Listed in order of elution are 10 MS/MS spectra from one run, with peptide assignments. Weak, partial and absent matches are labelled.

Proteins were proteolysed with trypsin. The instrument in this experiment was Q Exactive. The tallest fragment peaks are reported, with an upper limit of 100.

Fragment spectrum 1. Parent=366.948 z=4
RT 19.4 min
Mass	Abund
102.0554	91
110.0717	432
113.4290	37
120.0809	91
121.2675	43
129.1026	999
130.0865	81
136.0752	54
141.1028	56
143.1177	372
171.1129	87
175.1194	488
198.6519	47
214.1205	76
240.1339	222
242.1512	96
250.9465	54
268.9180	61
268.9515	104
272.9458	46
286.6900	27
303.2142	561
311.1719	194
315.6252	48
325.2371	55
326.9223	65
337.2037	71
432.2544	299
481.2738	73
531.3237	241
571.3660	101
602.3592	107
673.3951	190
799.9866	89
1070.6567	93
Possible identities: no peptide assigned

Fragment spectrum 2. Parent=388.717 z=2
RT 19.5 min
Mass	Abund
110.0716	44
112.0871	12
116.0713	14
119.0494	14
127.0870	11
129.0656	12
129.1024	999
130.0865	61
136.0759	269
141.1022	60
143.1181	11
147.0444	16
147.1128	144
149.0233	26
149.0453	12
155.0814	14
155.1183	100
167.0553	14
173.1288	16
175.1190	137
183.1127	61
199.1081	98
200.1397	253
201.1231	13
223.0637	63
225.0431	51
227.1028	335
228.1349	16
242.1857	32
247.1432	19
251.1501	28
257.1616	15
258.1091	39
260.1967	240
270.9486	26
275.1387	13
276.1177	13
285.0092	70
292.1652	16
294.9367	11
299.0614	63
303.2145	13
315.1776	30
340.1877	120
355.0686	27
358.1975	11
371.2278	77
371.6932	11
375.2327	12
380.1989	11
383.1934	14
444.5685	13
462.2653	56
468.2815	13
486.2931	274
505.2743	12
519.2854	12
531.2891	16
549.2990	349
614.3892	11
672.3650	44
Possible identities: {"NISSTVR": "60%"}
Peak annotations:
- 112.09: Imm-R-NH3
- 175.12: y1
- 200.14: a2
- 228.13: b2
- 257.16: y2-NH3
- 375.23: y3
- 380.20: prec-NH3^2
- 462.27: y4
- 531.29: y5-H2O
- 549.30: y5

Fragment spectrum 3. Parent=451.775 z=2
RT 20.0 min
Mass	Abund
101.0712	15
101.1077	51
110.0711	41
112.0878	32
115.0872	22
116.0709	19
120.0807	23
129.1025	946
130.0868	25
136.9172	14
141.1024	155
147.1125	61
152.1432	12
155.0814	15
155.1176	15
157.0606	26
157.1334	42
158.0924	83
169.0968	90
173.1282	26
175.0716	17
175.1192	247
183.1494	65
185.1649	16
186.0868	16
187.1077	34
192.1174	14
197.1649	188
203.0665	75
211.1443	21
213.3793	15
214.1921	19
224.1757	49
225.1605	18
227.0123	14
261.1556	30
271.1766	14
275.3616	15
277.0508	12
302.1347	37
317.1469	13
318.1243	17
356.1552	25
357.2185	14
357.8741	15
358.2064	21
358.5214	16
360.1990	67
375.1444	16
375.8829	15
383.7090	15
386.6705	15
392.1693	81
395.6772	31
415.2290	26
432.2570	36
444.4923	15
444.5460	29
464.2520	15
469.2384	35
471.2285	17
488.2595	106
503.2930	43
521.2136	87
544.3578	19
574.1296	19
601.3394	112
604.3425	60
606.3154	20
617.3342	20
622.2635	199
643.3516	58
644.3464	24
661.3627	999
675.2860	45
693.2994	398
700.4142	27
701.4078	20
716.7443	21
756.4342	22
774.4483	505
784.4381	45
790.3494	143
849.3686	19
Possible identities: {"KISAAREK": "85%"}
Modifications: none
Peak annotations:
- 101.11: a1
- 112.09: Imm-R-NH3
- 129.10: y1-H2O
- 130.09: y1-NH3
- 147.11: y1
- 192.12: b4-NH3^2
- 214.19: a2
- 224.18: b2-H2O
- 225.16: b2-NH3
- 415.23: y3-NH3
- 432.26: y3
- 503.29: y4
- 643.35: y6-H2O
- 661.36: y6
- 756.43: b7
- 774.45: y7
Further peaks fit a co-eluting peptide: SDVIQGQR/2 at m/z 451.74, with y1 175.12, b2 203.07, b3 302.13, y3 360.20, y4 488.26, y5 601.34, y6 700.41

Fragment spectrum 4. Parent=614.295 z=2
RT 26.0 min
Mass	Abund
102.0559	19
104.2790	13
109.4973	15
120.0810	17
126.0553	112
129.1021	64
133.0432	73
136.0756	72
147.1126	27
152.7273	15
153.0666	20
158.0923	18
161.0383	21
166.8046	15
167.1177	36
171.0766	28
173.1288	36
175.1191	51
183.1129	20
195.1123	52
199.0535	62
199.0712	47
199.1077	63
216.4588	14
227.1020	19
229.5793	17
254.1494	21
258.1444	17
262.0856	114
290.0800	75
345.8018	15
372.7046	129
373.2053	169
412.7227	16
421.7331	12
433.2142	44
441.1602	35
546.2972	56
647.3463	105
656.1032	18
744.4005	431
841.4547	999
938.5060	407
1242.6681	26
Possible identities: none found

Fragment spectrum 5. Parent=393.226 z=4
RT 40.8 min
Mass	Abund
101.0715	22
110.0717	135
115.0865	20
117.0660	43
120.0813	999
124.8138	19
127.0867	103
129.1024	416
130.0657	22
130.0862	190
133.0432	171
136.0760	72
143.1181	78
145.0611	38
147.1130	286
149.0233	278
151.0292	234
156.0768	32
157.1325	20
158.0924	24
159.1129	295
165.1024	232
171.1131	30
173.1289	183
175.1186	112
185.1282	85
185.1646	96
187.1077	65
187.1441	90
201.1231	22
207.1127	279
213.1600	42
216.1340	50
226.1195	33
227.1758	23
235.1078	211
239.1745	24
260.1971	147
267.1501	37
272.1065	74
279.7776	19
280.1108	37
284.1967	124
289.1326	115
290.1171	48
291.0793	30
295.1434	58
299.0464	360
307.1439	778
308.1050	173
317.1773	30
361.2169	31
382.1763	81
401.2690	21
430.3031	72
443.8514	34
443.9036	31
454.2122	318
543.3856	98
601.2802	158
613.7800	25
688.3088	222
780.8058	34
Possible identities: no confident match

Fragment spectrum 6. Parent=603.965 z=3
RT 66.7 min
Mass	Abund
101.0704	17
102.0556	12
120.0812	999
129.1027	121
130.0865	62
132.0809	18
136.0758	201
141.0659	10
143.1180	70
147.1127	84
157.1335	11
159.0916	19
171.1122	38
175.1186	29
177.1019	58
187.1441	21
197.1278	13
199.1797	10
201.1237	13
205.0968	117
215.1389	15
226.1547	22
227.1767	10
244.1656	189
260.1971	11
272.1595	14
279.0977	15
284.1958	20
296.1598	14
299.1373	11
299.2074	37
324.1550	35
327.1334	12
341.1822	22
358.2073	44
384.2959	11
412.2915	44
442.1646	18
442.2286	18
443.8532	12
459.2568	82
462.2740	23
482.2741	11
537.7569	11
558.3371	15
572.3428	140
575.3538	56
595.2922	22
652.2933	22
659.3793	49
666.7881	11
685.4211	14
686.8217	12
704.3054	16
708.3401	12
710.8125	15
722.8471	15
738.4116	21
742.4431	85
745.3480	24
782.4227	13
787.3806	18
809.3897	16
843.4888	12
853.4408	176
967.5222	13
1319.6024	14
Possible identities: none found
Part of the spectrum fits: KGILYYDITGILTNPK/3 at m/z 603.68, with y1 147.11, y2 244.17, b3 299.21, y3 358.21, b4 412.29, y4 459.26, y5 572.34, b5 575.35, y6 685.42, y7 742.44, y8 843.49, b7 853.44

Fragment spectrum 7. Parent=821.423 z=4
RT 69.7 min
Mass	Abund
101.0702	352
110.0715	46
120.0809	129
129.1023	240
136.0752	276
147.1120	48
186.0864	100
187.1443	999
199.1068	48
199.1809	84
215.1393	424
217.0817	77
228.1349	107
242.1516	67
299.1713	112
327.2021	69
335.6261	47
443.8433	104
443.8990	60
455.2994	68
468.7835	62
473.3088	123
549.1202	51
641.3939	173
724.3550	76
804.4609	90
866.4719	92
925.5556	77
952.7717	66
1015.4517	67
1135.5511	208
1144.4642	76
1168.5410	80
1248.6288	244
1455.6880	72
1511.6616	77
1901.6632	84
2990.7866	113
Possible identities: {"TLLNAAADSIHLTDEDLQLIDSEYPAPTKK": "60%"}
Peak annotations:
- 101.07: Imm-Q
- 110.07: Imm-H
- 129.10: y1-H2O
- 136.08: Imm-Y
- 147.11: y1
- 186.09: int. NA
- 187.14: a2
- 199.11: int. PT
- 215.14: b2
- 217.08: int. TD
- 228.13: int. LN
- 299.17: int. LNA
- 327.20: int. PTK
- 455.30: y4-H2O
- 473.31: y4
- 641.39: y6
- 804.46: y7
- 1135.55: y10
- 1248.63: y11

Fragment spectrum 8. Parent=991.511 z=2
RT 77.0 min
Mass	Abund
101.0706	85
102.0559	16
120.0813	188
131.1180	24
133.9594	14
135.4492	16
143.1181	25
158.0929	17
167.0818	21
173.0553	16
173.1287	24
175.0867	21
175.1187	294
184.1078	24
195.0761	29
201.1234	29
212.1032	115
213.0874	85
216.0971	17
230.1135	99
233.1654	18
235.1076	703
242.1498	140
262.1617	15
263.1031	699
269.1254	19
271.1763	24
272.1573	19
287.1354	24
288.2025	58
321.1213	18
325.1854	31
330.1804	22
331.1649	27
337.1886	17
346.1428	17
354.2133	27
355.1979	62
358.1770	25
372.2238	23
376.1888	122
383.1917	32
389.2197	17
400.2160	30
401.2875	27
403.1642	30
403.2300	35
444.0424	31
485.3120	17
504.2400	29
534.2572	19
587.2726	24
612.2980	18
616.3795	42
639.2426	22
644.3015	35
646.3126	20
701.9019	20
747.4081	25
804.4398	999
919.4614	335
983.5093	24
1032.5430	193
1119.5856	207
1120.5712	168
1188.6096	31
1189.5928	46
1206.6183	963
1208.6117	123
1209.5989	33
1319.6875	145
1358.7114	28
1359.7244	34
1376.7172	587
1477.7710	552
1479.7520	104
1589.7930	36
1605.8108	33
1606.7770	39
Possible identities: unknown
Part of the spectrum fits: DFIQTGISSIDGMNTLIR/2 at m/z 991.01, with y1 175.12, b2 263.10, y2 288.20, b3 376.19, y3 401.29, y5 616.38, y7 804.44, y8 919.46, y10 1119.59, y11 1206.62, y13 1376.72, y14 1477.77

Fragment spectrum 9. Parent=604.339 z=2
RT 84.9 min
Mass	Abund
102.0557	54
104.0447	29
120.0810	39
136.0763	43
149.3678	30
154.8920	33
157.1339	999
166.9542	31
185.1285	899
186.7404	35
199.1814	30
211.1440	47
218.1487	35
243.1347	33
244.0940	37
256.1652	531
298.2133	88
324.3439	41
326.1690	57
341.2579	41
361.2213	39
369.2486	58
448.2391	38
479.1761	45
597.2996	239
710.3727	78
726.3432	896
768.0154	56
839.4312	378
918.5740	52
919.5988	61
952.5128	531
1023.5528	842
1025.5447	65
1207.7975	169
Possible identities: not identified

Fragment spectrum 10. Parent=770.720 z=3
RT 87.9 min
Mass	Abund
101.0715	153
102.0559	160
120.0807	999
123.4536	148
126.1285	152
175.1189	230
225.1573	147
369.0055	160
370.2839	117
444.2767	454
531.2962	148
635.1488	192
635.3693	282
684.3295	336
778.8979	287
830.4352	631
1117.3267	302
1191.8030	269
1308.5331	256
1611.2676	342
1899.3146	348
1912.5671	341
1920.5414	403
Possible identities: none found